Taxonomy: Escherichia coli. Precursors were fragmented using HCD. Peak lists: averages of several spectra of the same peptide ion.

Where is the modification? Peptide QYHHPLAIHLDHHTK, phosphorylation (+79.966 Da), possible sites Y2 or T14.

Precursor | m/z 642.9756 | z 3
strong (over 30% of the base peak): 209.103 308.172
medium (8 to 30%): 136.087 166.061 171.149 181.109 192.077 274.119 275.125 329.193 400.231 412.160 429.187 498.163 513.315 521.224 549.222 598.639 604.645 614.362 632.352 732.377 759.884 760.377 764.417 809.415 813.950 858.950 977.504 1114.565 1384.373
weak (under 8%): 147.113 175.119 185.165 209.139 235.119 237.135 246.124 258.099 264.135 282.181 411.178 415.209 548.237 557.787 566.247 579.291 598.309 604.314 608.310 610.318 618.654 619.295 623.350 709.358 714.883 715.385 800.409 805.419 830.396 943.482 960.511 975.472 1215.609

The modification is on T14: QYHHPLAIHLDHHT(+79.97)K. The fragment evidence, b3+ at 429.187, b4+ at 566.247 and b8+ at 960.511, agrees with T14 but not with Y2.

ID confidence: 0.99
Peak annotations:
ion	m/z
y1+	147.113
a2+	264.135
b2-H2O+	274.119
int. PLA	282.181
b3-H2O+	411.178
b3-NH3+	412.160
b7-H2O++	415.209
b3+	429.187
b4-H2O+	548.237
b4-NH3+	549.222
b4+	566.247
prec-H3PO4+++	610.318
y5-H3PO4+	619.295
y11-H3PO4++	632.352
y6-H3PO4+	732.377
b7-NH3+	830.396
b8-NH3+	943.482
b8+	960.511